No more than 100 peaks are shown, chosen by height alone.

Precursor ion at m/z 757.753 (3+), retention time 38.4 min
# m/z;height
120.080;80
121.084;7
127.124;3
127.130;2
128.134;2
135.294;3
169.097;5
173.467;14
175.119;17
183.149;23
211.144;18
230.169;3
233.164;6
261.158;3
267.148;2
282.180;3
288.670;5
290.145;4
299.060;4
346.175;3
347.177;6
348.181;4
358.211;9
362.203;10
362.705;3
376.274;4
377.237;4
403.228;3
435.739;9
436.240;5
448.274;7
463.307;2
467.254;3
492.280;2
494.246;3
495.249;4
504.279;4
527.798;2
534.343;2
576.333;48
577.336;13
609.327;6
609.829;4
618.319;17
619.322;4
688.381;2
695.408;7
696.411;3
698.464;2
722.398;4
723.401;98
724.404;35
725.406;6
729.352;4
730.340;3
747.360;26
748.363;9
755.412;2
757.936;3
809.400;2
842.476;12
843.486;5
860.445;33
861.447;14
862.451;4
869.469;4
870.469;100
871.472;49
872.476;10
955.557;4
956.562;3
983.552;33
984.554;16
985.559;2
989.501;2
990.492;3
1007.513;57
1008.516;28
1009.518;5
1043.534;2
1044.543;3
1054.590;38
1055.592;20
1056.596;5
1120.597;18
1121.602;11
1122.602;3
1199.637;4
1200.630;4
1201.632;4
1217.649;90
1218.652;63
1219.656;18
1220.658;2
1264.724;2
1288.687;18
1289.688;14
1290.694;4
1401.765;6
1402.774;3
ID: [TMT6plex]-FAQFFIAPLFLENTLDR
Match probability: 0.90
PTMs: a TMT 6/10/11-plex tag on the N-terminus
Calculated mass: 2270.2302 Da
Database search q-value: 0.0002
Residues whose order the peaks leave open: none
Ion assignments:
ion	m/z
immonium F	120.08
immonium F isotope	121.08
tag reporter	127.12
tag reporter	127.13
tag reporter	128.13
int(AP)	169.10
y(1)	175.12
int(PL-CO)	183.15
int(PL)	211.14
cleaved tag	230.17
int(FI-CO)	233.16
int(FI)	261.16
int(IAP)	282.18
y(2)	290.15
int(PLF)	358.21
b(1)	377.24
y(3)	403.23
b(2)	448.27
y(4)	504.28
b(3)	576.33
b(3) isotope	577.34
y(10)^2+	609.33
y(10)^2+ isotope	609.83
y(5)	618.32
y(5) isotope	619.32
a(4)	695.41
a(4) isotope	696.41
b(4)	723.40
b(4) isotope	724.40
b(4) 2nd isotope	725.41
y(6)-H2O	729.35
y(6)-NH3	730.34
y(6)	747.36
y(6) isotope	748.36
a(5)	842.48
a(5) isotope	843.49
y(7)	860.45
y(7) isotope	861.45
y(7) 2nd isotope	862.45
b(5)	870.47
b(5) isotope	871.47
b(5) 2nd isotope	872.48
a(6)	955.56
a(6) isotope	956.56
b(6)	983.55
b(6) isotope	984.55
b(6) 2nd isotope	985.56
y(8)-H2O	989.50
y(8)-NH3	990.49
y(8)	1007.51
y(8) isotope	1008.52
y(8) 2nd isotope	1009.52
b(7)	1054.59
b(7) isotope	1055.59
b(7) 2nd isotope	1056.60
y(9)	1120.60
y(9) isotope	1121.60
y(9) 2nd isotope	1122.60
y(10)-H2O	1199.64
y(10)-NH3	1200.63
y(10)-NH3 isotope	1201.63
y(10)	1217.65
y(10) isotope	1218.65
y(10) 2nd isotope	1219.66
y(10) 3rd isotope	1220.66
b(9)	1264.72
y(11)	1288.69
y(11) isotope	1289.69
y(11) 2nd isotope	1290.69
y(12)	1401.77
y(12) isotope	1402.77

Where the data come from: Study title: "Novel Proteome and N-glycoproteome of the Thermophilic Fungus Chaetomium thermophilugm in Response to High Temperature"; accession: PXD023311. The material is from Thermochaetoides thermophila. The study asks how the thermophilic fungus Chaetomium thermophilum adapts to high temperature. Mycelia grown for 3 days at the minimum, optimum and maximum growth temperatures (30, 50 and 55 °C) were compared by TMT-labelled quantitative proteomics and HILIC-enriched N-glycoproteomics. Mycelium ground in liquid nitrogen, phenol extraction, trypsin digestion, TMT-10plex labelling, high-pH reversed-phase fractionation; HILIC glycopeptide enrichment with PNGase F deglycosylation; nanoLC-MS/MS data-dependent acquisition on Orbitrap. Sample conditions: strain: CGMCC 3.17990; material: mycelium; medium: CCM medium; time: 3 days growth; temperature: 30, 50 and 55 °C mixed in one TMT set; fraction: 10. The proteins were cleaved with trypsin. Acquisition details: instrument Q Exactive Plus, fragmentation HCD.